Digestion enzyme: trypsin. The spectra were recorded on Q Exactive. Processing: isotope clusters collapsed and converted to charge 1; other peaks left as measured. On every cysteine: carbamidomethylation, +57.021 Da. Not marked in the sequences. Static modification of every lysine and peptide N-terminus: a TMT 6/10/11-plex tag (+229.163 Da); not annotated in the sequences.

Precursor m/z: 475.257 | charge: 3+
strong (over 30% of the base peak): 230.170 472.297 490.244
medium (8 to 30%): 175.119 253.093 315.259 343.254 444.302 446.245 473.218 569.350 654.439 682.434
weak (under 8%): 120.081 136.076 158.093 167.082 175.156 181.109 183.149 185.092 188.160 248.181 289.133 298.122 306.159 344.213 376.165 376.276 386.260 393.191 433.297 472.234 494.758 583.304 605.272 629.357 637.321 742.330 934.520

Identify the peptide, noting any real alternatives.
IEPIHDPSMR, confident

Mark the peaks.
| m/z | ion |
|---|---|
| 490.244 | y4 |
| 472.297 | b2 |
| 230.170 | whole tag |
| 569.350 | b3 |
| 175.119 | y1 |
| 682.434 | b4 |
| 343.254 | b1 |
| 654.439 | a4 |
| 253.093 | int. HD |
| 315.259 | a1 |
| 473.218 | y4-NH3 |
| 444.302 | a2 |
| 742.330 | y6 |
| 158.093 | y1-NH3 |
| 472.234 | y4-H2O |
| 605.272 | y5 |
| 289.133 | y2-NH3 |
| 185.092 | int. PS |
| 393.191 | y3 |
| 376.165 | y3-NH3 |
| 306.159 | y2 |
| 167.082 | int. PS-H2O |
| 934.520 | b6 |

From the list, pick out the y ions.
y1, y2, y3, y4, y5 and y6.

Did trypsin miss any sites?
No missed sites.

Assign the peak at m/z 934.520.
It is b6 at m/z 934.520: the first 6 residues (IEPIHD), charge 1+.